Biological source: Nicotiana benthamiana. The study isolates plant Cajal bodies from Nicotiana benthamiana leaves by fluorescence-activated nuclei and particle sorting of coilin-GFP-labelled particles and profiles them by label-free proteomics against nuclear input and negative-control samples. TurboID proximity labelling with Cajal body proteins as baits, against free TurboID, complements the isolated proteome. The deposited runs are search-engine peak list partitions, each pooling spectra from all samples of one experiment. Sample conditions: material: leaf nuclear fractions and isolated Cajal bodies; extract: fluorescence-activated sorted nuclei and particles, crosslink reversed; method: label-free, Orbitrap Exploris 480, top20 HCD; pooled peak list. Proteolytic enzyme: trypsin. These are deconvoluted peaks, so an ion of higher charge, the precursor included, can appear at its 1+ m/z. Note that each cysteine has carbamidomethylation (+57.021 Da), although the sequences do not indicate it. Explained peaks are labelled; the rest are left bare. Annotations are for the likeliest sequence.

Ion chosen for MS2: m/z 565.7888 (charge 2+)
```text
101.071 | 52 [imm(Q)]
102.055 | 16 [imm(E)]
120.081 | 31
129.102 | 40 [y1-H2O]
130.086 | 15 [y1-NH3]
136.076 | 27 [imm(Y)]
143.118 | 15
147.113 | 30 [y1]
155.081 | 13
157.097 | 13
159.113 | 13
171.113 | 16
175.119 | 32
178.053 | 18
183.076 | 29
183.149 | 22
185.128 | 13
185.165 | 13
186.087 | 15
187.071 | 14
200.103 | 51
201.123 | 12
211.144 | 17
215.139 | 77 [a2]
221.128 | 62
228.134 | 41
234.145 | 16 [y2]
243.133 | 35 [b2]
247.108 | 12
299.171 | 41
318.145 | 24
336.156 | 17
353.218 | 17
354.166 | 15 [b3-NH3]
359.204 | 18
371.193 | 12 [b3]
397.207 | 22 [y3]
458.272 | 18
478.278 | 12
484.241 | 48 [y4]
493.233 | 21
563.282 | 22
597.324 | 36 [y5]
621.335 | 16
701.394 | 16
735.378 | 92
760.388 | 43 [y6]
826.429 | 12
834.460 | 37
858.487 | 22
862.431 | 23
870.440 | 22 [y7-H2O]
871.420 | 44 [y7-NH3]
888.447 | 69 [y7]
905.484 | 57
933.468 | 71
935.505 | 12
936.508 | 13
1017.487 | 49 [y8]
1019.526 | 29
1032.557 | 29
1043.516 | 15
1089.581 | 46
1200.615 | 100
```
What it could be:
1) IEQYLSYSK: 99%
Modified residues: none | Calculated monoisotopic mass: 1129.5655 Da | Matched intensity: 35% | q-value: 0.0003 | Residues whose order the peaks leave open: none